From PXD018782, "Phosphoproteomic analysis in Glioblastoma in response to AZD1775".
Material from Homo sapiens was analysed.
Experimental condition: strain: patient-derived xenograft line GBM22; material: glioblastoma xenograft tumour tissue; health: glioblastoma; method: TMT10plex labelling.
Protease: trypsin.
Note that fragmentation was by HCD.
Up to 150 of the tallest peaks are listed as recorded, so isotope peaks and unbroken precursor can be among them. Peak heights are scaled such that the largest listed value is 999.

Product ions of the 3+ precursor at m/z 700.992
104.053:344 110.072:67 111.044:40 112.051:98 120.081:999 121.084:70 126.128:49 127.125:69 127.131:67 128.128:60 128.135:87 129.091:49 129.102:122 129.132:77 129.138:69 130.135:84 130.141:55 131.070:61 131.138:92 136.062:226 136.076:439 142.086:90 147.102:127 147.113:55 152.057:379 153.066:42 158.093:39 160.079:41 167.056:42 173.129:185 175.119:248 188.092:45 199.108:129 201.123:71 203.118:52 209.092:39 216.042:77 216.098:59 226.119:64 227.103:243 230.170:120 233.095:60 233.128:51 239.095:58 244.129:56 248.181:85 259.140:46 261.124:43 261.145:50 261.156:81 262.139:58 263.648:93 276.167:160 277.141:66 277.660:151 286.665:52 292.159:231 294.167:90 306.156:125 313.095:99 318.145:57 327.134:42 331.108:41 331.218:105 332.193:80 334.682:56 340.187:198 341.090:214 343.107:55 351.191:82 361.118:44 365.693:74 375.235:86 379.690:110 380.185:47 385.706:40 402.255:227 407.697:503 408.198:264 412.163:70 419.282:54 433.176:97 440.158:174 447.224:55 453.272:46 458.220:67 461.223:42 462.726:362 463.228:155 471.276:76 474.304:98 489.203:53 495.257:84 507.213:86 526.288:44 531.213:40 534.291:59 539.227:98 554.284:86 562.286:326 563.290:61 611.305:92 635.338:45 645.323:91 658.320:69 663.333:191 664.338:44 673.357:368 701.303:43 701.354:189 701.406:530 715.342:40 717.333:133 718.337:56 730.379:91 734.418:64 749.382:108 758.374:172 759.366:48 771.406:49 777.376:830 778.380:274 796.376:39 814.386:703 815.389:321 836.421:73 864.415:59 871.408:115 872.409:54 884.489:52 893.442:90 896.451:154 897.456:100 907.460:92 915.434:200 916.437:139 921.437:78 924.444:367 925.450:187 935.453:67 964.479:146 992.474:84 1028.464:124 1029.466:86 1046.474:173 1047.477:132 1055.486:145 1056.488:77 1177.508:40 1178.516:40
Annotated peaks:
175.119 → y1 +R
276.167 → y2 +T
375.235 → y3 +V
474.304 → y4 +V
717.333 → y5 +Y[+79.9663]
814.386 → y6 +P
407.697 → y6++
915.434 → y7 +T
458.220 → y7++
1046.474 → y8 +M
1177.508 → y9 +M
331.218 → b1 +[+229.1629]-T
402.255 → b2 +A
562.286 → b3 +C[+57.0215]
663.333 → b4 +T
777.376 → b5 +N
924.444 → b6 +F
1055.486 → b7 +M
158.093 → y1-NH3
259.140 → y2-NH3
796.376 → y6-H2O
1028.464 → y8-H2O
645.323 → b4-H2O
759.366 → b5-H2O
534.291 → a3
635.338 → a4
749.382 → a5
896.451 → a6
173.129 → internal VT-CO
199.108 → internal TP
201.123 → internal VT
216.098 → internal TN
233.095 → internal MT
313.095 → internal PY[+79.9663]-CO
341.090 → internal PY[+79.9663]
343.107 → internal Y[+79.9663]V
440.158 → internal PY[+79.9663]V
539.227 → internal PY[+79.9663]VV
104.053 → imm M
120.081 → imm F
136.076 → imm Y
216.042 → imm Y(ph)
230.170 → cleaved tag
126.128 → reporter ion
127.125 → reporter ion
127.131 → reporter ion
128.128 → reporter ion
128.135 → reporter ion
129.132 → reporter ion
129.138 → reporter ion
130.135 → reporter ion
130.141 → reporter ion
131.138 → reporter ion
121.084 → imm F 13C
408.198 → y6++ 13C
563.290 → b3 13C
664.338 → b4 13C
718.337 → y5 13C
778.380 → b5 13C
815.389 → y6 13C
897.456 → a6 13C
916.437 → y7 13C
925.450 → b6 13C
1029.466 → y8-H2O 13C
1047.477 → y8 13C
1056.488 → b7 13C
1178.516 → y9 13C
Best hit: [+229.1629]-TAC[+57.0215]TNFMMTPY[+79.9663]VVTR, confident
Modified residues: a TMT 6/10/11-plex tag on the N-terminus, carbamidomethylation on C3 and phosphorylation on Y11
Elemental formula: C85[13C]4H143N21[15N]O28PS3
Calculated monoisotopic mass: 2099.9446 Da
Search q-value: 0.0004
From protein: Mitogen-activated protein kinase 9 (MAPK9, P45984)
Location: 175-189
Protein's organism: Homo sapiens
Measured neutral mass: 2099.954 Da
Order taken from the database: none